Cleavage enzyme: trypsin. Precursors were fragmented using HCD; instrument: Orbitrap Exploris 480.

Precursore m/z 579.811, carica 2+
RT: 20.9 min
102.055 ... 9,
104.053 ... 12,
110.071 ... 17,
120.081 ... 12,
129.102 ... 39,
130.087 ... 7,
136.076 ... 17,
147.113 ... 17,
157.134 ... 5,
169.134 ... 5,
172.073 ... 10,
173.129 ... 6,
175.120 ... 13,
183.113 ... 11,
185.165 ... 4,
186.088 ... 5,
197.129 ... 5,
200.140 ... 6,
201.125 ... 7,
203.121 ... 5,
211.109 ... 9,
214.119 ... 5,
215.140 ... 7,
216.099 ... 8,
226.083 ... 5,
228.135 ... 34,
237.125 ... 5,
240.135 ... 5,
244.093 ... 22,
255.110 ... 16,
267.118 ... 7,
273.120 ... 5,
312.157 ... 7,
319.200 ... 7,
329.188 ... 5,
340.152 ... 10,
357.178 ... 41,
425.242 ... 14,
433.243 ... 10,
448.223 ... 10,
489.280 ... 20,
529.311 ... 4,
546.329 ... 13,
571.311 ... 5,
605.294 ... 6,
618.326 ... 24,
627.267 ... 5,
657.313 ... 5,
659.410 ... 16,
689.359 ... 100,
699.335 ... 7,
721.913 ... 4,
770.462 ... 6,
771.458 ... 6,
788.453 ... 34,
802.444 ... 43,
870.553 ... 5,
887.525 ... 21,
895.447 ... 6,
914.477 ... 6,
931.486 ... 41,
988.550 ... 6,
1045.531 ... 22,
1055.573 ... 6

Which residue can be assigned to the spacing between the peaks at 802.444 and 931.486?
The gap equals 129.042 and corresponds to glutamate (E), which has a residue mass of 129.043.

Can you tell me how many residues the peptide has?
Its length is 10 residues.

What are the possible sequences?
INEIAESLNR (high)

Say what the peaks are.
* 175.120 = y1 +R
* 489.280 = y4 +SLN
* 618.326 = y5 +E
* 689.359 = y6 +A
* 802.444 = y7 +I
* 931.486 = y8 +E
* 1045.531 = y9 +N
* 228.135 = b2 +IN
* 357.178 = b3 +E
* 211.109 = b2-NH3
* 340.152 = b3-NH3
* 200.140 = a2
* 173.129 = internal SL-CO
* 183.113 = internal SL-H2O
* 201.125 = internal SL
* 216.099 = internal NE-CO
* 226.083 = internal NE-H2O
* 244.093 = internal NE
* 102.055 = immonium E
Apparently also in the isolation window: NGTVELLNTAK [z=2] - y1 147.113, b2 172.073, b3 273.120, y3 319.200, y4 433.243, y5 546.329, y6 659.410, y7 788.453, y8 887.525